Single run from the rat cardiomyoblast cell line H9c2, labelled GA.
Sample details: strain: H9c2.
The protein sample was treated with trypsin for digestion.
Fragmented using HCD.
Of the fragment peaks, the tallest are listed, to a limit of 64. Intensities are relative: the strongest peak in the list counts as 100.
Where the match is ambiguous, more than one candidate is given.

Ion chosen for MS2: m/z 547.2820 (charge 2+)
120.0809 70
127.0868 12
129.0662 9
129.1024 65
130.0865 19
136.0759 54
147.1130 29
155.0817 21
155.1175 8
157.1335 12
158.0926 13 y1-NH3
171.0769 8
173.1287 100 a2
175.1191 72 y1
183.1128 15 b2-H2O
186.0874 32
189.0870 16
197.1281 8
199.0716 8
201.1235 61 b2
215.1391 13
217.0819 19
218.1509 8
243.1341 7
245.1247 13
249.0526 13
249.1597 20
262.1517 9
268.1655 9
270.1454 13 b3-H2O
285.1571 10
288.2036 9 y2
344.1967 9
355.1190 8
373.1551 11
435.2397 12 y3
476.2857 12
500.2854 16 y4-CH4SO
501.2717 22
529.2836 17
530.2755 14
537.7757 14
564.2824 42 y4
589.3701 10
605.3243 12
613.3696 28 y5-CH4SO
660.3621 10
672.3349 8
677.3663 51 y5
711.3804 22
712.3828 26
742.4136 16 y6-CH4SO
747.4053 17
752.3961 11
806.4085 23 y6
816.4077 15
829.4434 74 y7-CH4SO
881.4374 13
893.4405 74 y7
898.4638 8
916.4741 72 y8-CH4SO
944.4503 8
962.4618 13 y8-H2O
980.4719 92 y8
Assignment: ISSELEM(+15.99)LR
Estimated confidence: 99%
Modifications: oxidation on M7
Chemical formula: C45H80N12O17S
Cleavages seen: 8 of 8
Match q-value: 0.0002
Order taken from the database: none